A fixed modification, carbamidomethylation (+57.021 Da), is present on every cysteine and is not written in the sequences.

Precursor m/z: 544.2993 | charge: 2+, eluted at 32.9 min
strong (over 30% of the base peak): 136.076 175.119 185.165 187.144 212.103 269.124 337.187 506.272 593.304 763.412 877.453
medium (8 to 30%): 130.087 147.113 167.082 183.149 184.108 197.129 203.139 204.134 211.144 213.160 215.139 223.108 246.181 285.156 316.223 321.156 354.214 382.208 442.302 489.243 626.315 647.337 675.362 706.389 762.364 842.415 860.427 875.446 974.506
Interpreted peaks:
175.12: y1
506.27: y4
593.30: y5
706.39: y6
763.41: y7
877.45: y8
974.51: y9
211.14: b2
382.21: b4
321.16: y2-NH3
489.24: y4-NH3
860.43: y8-NH3
183.15: a2
354.21: a4
184.11: internal PN-CO
212.10: internal PN
269.12: internal PNG
285.16: internal NGL
136.08: immonium Y
Sequence: LPNGLSPAYR 99%
Mods: none | Monoisotopic mass: 1086.5822 Da | Error: +1.7 ppm | Matched intensity: 63% | Bonds covered: 7 of 9 | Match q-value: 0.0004 | Protein: Alpha-2-HS-glycoprotein (AHSG, A0A5F5Q0V8) | Protein's organism: Equus caballus | Termini: one end was not made by the enzyme

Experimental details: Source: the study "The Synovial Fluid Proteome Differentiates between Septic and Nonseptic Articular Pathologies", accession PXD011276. The sample was sourced from Equus caballus. Experimental condition: material: synovial fluid; health: osteoarthritis; extract: ProteoMiner low-abundance protein enrichment, on-bead tryptic digest. Digestion: trypsin. The instrument used was Q Exactive.